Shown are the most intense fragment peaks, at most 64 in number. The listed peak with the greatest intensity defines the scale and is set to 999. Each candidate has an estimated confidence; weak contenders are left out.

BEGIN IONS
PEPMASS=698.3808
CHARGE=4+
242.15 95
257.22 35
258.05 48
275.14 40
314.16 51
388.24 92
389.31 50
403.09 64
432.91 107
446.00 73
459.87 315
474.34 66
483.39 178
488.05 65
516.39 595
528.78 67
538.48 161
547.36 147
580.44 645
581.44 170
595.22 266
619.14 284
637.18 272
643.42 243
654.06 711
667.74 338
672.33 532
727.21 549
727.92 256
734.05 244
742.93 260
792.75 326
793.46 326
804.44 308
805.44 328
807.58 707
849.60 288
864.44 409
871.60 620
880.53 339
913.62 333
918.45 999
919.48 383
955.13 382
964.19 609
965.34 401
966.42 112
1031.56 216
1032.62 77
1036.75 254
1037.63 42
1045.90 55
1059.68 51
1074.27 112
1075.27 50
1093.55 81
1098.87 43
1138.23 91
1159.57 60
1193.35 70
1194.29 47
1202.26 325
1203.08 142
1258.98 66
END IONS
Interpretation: ISSH(cam)IPLIIQFFMLQTYGQQLQK (65%)
Neutral mass: 2789.494 Da
What each peak is:
- 257.22: y2-H2O
- 258.05: y2-NH3
- 275.14: y2
- 388.24: y3
- 432.91: y7++
- 459.87: b8++
- 483.39: y8++
- 516.39: y4
- 547.36: y9++
- 580.44: b10++
- 595.22: b5
- 654.06: b11++
- 727.21: b12++
- 734.05: y12-H2O++
- 742.93: y12++
- 792.75: b13++
- 805.44: b7
- 849.60: b14++
- 864.44: y7
- 880.53: y14++
- 913.62: b15++
- 918.45: b8
- 919.48: b8 13C
- 955.13: b16-H2O++
- 964.19: b16++
- 1031.56: b9
- 1032.62: b9 13C
- 1036.75: b17-H2O++
- 1045.90: b17++
- 1074.27: b18++
- 1093.55: y9
- 1098.87: y18++
- 1138.23: b19++
- 1159.57: b10
- 1193.35: b20-H2O++
- 1202.26: b20++
- 1258.98: b21++

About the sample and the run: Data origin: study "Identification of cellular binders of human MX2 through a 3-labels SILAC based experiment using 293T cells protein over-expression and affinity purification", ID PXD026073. This sample is of Homo sapiens origin. Protein cleavage by trypsin. Recorded on LTQ Orbitrap Velos. Low-resolution MS/MS; allow 0.5 m/z on fragment masses.